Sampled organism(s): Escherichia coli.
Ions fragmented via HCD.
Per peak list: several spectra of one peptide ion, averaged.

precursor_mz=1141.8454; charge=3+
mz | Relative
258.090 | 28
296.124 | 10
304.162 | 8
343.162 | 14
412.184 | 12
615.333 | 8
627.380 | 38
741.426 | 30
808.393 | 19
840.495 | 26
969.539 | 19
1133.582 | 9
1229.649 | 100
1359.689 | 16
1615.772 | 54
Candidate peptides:
- NDLSYAGN[Deamidated]FLN[Deamidated]MMFSTPC[Carbamidomethyl]EPYEVNPILER (0.85)
Modifications: deamidation on N8, deamidation on N11 and carbamidomethylation on C18
Formula: C151H223N35O50S3
Explained intensity: 91%
Bonds covered: 8 of 28
From protein: Citrate synthase (gltA, P0ABH7)
Position in protein: 190-218
Residues the ladder does not order: N1-L3, S4-T16, P17-E19, P20-Y21, P25-L27, E28-R29
What each peak is: y(2) = 304.16, y(5) = 627.38, y(6) = 741.43, y(7) = 840.50, y(8) = 969.54, y(10) = 1229.65, y(10)²⁺ = 615.33, y(13) = 1615.77, y(13)²⁺ = 808.39, b(3) = 343.16, b(4)-H2O = 412.18, int(PC[Carbamidomethyl]) = 258.09